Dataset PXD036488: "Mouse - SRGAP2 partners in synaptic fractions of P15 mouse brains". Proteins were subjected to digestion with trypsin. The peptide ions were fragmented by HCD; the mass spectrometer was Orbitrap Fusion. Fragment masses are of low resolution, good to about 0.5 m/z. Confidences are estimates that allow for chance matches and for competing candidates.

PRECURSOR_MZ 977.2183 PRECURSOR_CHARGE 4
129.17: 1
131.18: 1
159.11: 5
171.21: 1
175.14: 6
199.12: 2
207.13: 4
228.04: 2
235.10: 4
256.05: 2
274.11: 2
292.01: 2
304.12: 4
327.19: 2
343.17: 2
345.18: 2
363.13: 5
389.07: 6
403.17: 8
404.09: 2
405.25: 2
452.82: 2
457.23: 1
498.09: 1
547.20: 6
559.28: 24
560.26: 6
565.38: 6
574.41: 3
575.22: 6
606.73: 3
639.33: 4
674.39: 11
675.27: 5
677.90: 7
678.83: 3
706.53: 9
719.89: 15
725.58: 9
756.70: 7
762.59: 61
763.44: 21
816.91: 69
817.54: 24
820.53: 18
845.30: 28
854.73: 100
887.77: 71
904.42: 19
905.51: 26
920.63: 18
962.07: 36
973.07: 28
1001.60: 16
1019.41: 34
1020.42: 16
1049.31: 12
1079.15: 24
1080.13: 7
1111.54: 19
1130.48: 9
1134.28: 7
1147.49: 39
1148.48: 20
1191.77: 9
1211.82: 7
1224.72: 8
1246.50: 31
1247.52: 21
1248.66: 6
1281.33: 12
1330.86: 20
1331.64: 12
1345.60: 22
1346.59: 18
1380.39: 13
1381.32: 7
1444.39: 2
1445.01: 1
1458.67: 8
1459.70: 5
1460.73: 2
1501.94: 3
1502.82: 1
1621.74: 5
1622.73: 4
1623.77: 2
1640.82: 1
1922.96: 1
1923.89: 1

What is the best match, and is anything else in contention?
- ASDDWWEGRHNGIDGLIPHQYIVVQDTEDGVVER	99%

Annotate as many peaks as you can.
{"y1+": 175.14, "y2+": 304.12, "y3+": 403.17, "y5+": 559.28, "y6+": 674.39, "y8+": 904.42, "y9+": 1019.41, "y10+": 1147.49, "y10++": 574.41, "y11+": 1246.50, "y12+": 1345.60, "y13+": 1458.67, "y14+": 1621.74, "y21++": 1191.77, "y29+++": 1111.54, "y31+++": 1211.82, "b3+": 274.11, "b4+": 389.07, "b5+": 575.22, "b11++": 677.90, "b12++": 706.53, "b14++": 820.53, "b16++": 905.51, "b17++": 962.07, "b19++": 1079.15, "b19+++": 719.89, "b20+++": 762.59, "b21++": 1224.72, "b21+++": 816.91, "b22++": 1281.33, "b22+++": 854.73, "b23++": 1330.86, "b23+++": 887.77, "b24++": 1380.39, "b24+++": 920.63, "b25++": 1444.39, "b26++": 1501.94, "y10-NH3+": 1130.48, "a5+": 547.20, "b18-H2O++ or b26+++": 1001.60, "y18++ or y28+++": 1049.31, "prec-H2O++++": 973.07, "y3+ isotope": 404.09, "y5+ isotope": 560.26, "y6+ isotope": 675.27, "y9+ isotope": 1020.42, "y10+ isotope": 1148.48, "y11+ isotope": 1247.52, "y12+ isotope": 1346.59, "y13+ isotope": 1459.70, "y14+ isotope": 1622.73}

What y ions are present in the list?
y1, y2, y3, y5, y6, y8, y9, y10, y11, y12, y13, y14, y21, y29 and y31.

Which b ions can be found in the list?
b3, b4, b5, b11, b12, b14, b16, b17, b19, b20, b21, b22, b23, b24, b25 and b26.

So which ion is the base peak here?
The ion at m/z 854.73 is b22+++, corresponding to the first 22 residues (ASDDWWEGRHNGIDGLIPHQYI), charge 3+.